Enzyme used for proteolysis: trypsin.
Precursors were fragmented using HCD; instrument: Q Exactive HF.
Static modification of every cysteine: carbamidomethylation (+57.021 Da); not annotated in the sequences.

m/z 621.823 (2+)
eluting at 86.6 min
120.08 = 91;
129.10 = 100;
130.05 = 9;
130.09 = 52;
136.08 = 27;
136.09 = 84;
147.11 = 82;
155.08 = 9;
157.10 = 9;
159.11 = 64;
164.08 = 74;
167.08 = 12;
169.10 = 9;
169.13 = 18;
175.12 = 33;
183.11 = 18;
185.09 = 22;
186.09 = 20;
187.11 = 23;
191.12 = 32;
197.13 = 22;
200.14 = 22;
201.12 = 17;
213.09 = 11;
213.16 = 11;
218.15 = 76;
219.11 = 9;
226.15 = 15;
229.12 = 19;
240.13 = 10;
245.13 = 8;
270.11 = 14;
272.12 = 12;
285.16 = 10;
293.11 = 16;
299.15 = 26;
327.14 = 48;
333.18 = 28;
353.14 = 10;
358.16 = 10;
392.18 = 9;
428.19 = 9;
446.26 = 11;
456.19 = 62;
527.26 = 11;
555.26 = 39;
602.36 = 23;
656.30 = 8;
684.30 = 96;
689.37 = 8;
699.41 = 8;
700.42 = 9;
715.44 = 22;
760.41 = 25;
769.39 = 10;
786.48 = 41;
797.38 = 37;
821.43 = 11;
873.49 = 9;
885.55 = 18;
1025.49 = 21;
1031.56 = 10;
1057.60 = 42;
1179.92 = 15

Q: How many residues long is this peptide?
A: Length: 10 residues.

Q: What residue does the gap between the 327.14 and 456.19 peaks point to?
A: With a residue mass of 129.04, glutamate (E) matches the gap of 129.05.

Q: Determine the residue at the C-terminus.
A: Lysine [K].

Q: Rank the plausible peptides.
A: (+26.02)-HYEVEILDAK (85%); or none of these (15%)

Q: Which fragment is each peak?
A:
  129.10 y1-H2O
  130.09 y1-NH3
  136.08 immonium Y
  136.09 a1
  147.11 y1
  164.08 b1
  200.14 y2-H2O
  201.12 y2-NH3
  218.15 y2
  229.12 int EV
  293.11 int YE
  299.15 a2
  327.14 b2
  333.18 y3
  358.16 int EVE
  392.18 int YEV
  428.19 a3
  446.26 y4
  456.19 b3
  527.26 a4
  555.26 b4
  656.30 a5
  684.30 b5
  769.39 a6
  797.38 b6
  1025.49 b8

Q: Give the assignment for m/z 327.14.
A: m/z 327.14 is labelled b2, which refers to the first 2 residues (HY), charge 1+.

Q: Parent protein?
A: Very-long-chain enoyl-CoA reductase (TECR, Q9NZ01), residues 3 to 12.

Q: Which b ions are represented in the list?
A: b1, b2, b3, b4, b5, b6 and b8.